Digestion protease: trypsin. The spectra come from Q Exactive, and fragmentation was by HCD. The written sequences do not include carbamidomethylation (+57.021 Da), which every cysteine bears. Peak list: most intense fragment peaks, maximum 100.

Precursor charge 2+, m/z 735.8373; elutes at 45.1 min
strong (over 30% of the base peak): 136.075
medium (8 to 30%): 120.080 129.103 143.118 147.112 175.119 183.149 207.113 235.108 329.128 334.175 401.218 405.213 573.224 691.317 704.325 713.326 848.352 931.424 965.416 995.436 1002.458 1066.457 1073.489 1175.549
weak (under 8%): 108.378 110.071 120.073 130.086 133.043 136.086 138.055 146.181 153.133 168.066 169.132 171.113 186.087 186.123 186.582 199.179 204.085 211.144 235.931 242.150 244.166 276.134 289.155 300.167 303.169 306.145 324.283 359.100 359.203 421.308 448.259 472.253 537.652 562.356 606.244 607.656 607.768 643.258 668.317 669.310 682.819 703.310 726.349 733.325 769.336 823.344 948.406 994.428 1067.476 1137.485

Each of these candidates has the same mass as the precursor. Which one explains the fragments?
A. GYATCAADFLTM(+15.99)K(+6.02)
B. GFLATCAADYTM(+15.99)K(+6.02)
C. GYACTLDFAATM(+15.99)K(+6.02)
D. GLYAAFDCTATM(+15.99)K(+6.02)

Select D (GLYAAFDCTATM(+15.99)K(+6.02)). Matched b and y ions per candidate: 3 for A, 3 for B, 4 for C and 12 for D.

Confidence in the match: 99%
Labelled peaks:
136.08: immonium Y
334.18: b3+
120.08: immonium F
995.44: y8+
848.35: y7+
235.11: int YA
931.42: y8-CH4SO+
143.12: a2+
1066.46: y9+
1002.46: y9-CH4SO+
405.21: b4+
401.22: y3+
207.11: int YA-CO
1137.49: y10+
171.11: b2+
133.04: immonium C(cam)
733.33: y6+
472.25: y4+
153.13: y1+
306.15: int YAA
300.17: y2+